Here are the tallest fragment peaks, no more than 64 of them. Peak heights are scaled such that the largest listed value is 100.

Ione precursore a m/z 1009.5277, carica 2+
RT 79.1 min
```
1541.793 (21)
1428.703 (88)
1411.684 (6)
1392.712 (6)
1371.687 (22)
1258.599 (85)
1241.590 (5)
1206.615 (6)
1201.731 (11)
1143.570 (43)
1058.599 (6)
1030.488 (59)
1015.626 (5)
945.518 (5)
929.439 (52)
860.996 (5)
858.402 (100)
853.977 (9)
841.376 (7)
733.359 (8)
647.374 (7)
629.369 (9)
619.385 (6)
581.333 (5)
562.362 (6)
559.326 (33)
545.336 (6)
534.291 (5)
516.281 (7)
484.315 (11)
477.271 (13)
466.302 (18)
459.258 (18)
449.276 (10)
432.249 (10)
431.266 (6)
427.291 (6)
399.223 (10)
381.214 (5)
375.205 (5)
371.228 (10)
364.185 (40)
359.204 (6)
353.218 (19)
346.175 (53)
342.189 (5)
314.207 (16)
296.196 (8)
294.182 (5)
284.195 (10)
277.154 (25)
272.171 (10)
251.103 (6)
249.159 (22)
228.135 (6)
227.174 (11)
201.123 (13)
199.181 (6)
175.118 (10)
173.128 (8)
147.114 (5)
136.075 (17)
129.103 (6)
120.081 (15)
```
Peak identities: 175.118 [y1 +R], 272.171 [y2 +P], 359.204 [y3 +S], 858.402 [y8], 929.439 [y9 +A], 1030.488 [y10 +T], 1143.570 [y11 +L], 1258.599 [y12 +D], 1371.687 [y13 +I], 1428.703 [y14 +G], 1541.793 [y15 +L], 277.154 [b2 +LY], 364.185 [b3 +S], 477.271 [b4 +L], 647.374 [b6 +LG], 841.376 [y8-NH3], 1411.684 [y14-NH3], 346.175 [b3-H2O], 459.258 [b4-H2O], 629.369 [b6-H2O], 249.159 [a2], 449.276 [a4], 173.128 [int SL-CO], 199.181 [int LL-CO], 201.123 [int SL], 227.174 [int LL], 251.103 [int YS], 284.195 [int LLG], 296.196 [int SLL-H2O], 314.207 [int SLL], 371.228 [int SLLG], 399.223 [int LGID], 136.075 [Imm-Y]
Suggested sequence: LYSLLGIDLTAPSNNSSPR [0.99]
PTMs: none | Formula: C88H144N24O30 | Error: -3.6 ppm | Bonds covered: 13 of 18 | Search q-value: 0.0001 | Protein match: Protein strawberry notch homolog 1 (Sbno1, Q689Z5) | Precursor neutral mass: 2017.041 Da | Order not fixed by the main ion series: L1-Y2, P12-S16

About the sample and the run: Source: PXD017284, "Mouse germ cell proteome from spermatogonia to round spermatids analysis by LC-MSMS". The sample comes from Mus musculus. Sample details: material: male germ cells; fraction: fraction 5. The peptides come from proteins digested with trypsin. The instrument in this experiment was Q Exactive HF; ions were fragmented by HCD.